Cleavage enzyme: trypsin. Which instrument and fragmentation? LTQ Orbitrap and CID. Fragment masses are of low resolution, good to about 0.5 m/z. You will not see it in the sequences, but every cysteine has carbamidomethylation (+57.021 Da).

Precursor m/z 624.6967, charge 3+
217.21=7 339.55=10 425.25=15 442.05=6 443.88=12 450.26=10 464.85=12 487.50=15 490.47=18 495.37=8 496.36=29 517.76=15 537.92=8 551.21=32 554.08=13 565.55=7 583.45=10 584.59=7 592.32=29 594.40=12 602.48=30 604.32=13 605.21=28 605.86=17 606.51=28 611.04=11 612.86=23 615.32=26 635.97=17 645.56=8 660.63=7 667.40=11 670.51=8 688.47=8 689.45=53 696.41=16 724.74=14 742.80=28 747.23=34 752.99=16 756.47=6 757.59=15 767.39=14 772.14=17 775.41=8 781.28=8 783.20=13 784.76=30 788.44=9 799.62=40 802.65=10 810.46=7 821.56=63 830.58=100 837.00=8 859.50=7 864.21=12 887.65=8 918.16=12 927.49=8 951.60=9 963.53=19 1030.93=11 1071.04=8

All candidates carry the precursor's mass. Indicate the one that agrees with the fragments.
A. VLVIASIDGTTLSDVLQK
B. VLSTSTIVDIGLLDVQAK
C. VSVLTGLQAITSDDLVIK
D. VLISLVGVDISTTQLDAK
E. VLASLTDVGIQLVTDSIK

Option: A; peptide: VLVIASIDGTTLSDVLQK. Ion matches (b and y): 14 for A, 1 for B, 2 for C, 2 for D and 3 for E.

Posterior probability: 99%
Ion assignments:
mz,ion
487.50,y4
602.48,y5 +D
689.45,y6 +S
802.65,y7 +L
645.56,y12 2+
724.74,y14 2+ +AS
781.28,y15 2+ +I
830.58,y16 2+ +V
425.25,b4
496.36,b5 +A
583.45,b6 +S
696.41,b7 +I
592.32,b12 2+
635.97,b13 2+ +S
742.80,b15 2+ +DV
799.62,b16 2+ +L
821.56,y16-H2O 2+
565.55,b6-H2O
951.60,b10-H2O